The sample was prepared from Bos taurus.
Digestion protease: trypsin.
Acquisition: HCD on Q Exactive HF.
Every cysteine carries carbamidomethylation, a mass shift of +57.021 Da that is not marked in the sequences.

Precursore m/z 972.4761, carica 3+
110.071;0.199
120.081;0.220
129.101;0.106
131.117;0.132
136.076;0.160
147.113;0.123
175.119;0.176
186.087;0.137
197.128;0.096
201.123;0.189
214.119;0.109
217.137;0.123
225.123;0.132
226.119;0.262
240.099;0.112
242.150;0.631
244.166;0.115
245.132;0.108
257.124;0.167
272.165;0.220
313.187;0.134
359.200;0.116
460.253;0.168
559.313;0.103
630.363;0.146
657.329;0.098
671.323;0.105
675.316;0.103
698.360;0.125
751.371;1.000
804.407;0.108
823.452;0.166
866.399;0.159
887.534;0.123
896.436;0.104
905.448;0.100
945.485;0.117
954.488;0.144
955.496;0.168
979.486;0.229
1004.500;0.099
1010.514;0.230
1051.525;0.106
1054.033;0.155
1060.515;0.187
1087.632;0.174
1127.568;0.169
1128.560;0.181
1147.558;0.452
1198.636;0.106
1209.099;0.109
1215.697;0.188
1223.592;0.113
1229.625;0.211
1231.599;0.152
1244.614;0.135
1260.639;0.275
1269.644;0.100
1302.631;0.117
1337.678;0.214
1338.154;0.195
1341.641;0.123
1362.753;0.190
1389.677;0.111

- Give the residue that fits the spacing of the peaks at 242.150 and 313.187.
  A gap of 71.037 fits alanine (A), residue mass 71.037.

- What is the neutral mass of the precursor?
  2914.406 Da. Working: subtract the proton mass 1.00728 from the m/z, then multiply by 3.

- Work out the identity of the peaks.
  immonium H	110.071
immonium F	120.081
immonium Y	136.076
y1	175.119
b2-17	225.123
b2	242.150
b3	313.187
y7	751.371
y8	866.399
y16-18^2	896.436
y16^2	905.448
y9	979.486
y18^2	1010.514
y19^2	1054.033
y20^2	1127.568
y21^2	1209.099
y11	1229.625
y22^2	1244.614

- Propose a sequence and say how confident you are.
  IQADAYFSPIHSQLDHLLDPSSFTGR (99%)

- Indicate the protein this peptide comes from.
  Adenylosuccinate lyase (ADSL, A3KN12), residues 433 to 458.